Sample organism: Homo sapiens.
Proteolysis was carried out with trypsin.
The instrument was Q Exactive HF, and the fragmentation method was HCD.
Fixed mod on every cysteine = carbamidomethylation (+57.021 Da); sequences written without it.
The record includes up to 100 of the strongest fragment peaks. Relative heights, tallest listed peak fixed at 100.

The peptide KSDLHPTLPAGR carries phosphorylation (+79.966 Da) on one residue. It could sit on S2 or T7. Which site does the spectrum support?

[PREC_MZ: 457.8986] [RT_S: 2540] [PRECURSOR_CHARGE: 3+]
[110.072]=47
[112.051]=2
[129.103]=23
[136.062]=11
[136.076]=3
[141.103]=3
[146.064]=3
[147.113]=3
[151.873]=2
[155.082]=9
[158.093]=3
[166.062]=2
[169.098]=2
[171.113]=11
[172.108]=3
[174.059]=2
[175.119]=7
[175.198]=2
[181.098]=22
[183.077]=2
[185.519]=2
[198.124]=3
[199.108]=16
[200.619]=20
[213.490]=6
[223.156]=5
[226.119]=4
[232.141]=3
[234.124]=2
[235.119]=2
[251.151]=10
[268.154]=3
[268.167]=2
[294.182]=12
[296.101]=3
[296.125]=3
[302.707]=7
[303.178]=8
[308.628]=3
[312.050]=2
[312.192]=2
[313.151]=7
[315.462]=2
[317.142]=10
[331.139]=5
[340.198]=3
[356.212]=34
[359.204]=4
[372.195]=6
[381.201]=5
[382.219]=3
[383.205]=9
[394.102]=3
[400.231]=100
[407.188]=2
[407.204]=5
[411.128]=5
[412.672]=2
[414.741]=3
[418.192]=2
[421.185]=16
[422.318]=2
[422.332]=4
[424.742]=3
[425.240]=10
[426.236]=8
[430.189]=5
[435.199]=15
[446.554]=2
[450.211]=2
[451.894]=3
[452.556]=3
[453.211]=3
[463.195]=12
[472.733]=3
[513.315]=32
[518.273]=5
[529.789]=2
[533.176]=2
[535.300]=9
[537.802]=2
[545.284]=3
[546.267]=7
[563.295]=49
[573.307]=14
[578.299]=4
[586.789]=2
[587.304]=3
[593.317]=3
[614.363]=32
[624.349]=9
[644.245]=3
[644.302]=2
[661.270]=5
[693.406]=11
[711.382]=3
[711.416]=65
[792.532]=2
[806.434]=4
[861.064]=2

The observation of y_7²⁺ at 356.212, y_6 at 614.363 and y_7 at 711.416 is consistent with S2 and inconsistent with T7. Assigned site S2: KS(ph)DLHPTLPAGR.

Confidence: 0.99
Fragment ions: 400.231 y_4, 711.416 y_7, 563.295 b_5-H3PO4, 110.072 Imm-H, 356.212 y_7²⁺, 614.363 y_6, 513.315 y_5, 181.098 int PT-H2O, 200.619 y_4²⁺, 199.108 int PT, 421.185 b_7-H2O²⁺, 573.307 y_11-H3PO4²⁺, 294.182 int PTL-H2O, 693.406 y_7-H2O, 171.113 int PT-CO, 251.151 int LH, 425.240 precursor-H3PO4³⁺, 383.205 y_4-NH3, 303.178 y_3, 426.236 b_4-H3PO4, 175.119 y_1, 313.151 b_3-H3PO4, 331.139 b_5²⁺, 223.156 int LH-CO, 430.189 b_7²⁺, 381.201 b_7-H3PO4²⁺, 661.270 b_5, 411.128 b_3, 226.119 int PAG, 232.141 y_2, 198.124 b_2-H3PO4, 451.894 precursor-H2O³⁺, 382.219 y_4-H2O, 424.742 y_8²⁺, 644.245 b_5-NH3, 141.103 int PA-CO, 394.102 b_3-NH3, 296.101 b_2, 158.093 y_1-NH3, 533.176 int S(ph)DLH, 529.789 y_10-H2O²⁺, 235.119 int HP, 169.098 int PA, 312.192 int PTL